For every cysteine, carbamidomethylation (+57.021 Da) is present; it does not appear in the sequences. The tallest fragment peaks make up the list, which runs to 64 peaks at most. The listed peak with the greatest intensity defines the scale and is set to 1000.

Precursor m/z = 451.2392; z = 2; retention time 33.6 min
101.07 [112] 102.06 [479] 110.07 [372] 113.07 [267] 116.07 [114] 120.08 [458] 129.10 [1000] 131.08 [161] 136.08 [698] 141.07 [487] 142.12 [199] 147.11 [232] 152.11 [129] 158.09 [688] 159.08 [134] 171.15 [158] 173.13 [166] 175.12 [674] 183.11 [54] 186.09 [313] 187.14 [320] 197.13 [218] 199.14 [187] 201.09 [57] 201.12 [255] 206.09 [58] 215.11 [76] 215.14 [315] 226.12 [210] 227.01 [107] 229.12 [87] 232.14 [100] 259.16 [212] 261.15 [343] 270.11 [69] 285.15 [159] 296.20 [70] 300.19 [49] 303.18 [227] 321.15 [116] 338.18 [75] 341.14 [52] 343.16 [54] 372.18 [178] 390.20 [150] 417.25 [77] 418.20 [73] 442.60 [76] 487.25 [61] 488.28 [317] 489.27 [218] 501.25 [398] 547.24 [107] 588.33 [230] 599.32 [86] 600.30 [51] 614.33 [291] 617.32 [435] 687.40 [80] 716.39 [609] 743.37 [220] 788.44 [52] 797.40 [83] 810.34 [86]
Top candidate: NAVEALER (0.99)
Modified residues: none; Molecular formula: C37H64N12O14; Theoretical neutral mass: 900.4665 Da; Precursor mass error: -2.9 ppm; Explained intensity: 27%; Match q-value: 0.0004
Fragment ions:
102.06  imm(E)
158.09  a2
175.12  y1
186.09  b2
285.15  b3
417.25  y3
488.28  y4
599.32  y5-H2O
600.30  y5-NH3
617.32  y5
716.39  y6
Another precursor seems to contribute: LTVVVENK (2+, m/z 451.27): y1 147.11, b2 215.14, y2 261.15, y3 390.20, y4 489.27, y5 588.33, y6 687.40, y7 788.44

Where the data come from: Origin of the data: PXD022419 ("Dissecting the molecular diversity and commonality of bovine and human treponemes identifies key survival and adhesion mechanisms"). Conditions of this sample: material: cell pellet. The proteins were cleaved with trypsin. The spectra were recorded on Q Exactive.